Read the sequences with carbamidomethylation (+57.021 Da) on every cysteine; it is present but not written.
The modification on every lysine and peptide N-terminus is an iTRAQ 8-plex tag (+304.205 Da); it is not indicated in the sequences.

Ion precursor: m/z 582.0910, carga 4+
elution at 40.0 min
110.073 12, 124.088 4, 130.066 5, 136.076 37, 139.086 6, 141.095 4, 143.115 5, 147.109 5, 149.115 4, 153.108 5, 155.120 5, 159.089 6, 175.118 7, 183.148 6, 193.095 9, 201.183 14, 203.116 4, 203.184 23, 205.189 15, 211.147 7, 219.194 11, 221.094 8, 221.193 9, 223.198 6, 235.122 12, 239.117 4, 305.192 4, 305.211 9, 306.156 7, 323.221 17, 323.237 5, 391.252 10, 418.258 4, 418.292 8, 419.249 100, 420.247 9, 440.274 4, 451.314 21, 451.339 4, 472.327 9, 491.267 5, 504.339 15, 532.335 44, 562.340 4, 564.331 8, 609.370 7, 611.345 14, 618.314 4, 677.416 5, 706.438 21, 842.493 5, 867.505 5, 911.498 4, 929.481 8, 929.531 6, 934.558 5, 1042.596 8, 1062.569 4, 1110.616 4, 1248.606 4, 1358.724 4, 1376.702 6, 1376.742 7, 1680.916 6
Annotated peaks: 419.25 [b1], 532.34 [b2], 451.31 [y1], 504.34 [a2], 611.35 [y2], 391.25 [a1], 305.21 [tag ion], 1680.92 [y12], 842.49 [b6-H2O], 934.56 [y5]
Putative peptide: NILGGTVFREPIICK (strong, 90%)
Modifications: only the fixed ones
Chemical formula: C91[13C]14H177N27[15N]2O27S
Precursor error: -6.5 ppm
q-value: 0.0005
Source protein: Isocitrate dehydrogenase [NADP] (IDH2, A0ABI7YM89)
Position in protein: 141-155
Species: Felis catus
Neutral mass: 2324.335 Da

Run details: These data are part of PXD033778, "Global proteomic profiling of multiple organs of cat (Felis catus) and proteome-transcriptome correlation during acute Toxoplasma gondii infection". The analysed material came from Felis catus. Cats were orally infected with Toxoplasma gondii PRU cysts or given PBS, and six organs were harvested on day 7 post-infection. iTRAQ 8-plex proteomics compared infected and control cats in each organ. Tissue lysed in urea/thiourea, trypsin digestion, 8-plex iTRAQ labelling, SCX into 20 fractions, nanoLC on C18, TripleTOF 5600 data-dependent acquisition. The sample: time: 7 days post-infection. Peptides were produced with trypsin as the protease. Measured on TripleTOF 5600.